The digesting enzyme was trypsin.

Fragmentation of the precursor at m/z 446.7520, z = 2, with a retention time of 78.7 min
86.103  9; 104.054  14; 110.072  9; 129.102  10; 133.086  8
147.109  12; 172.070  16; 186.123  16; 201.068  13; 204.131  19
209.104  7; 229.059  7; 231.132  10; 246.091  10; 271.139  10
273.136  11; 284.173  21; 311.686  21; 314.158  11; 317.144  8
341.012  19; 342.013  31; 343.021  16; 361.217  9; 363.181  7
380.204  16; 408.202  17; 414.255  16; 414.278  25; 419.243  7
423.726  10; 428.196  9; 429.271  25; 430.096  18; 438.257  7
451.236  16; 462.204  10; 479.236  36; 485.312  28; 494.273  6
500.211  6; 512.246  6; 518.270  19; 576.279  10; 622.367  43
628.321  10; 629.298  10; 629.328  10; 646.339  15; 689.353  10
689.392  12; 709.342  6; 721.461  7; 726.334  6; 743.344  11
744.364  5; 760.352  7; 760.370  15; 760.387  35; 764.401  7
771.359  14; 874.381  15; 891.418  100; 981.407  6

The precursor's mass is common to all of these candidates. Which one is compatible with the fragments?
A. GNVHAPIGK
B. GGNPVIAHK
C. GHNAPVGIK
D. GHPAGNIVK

A, peptide GNVHAPIGK.

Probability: 99%
Explained peaks: 204.131 (y2) | 414.278 (y4) | 485.312 (y5) | 622.367 (y6) | 311.686 (y6^2) | 361.217 (y7^2) | 172.070 (b2) | 271.139 (b3) | 408.202 (b4) | 479.236 (b5) | 576.279 (b6) | 129.102 (y1-18) | 186.123 (y2-18) | 462.204 (b5-17) | 380.204 (a4) | 110.072 (Imm-H)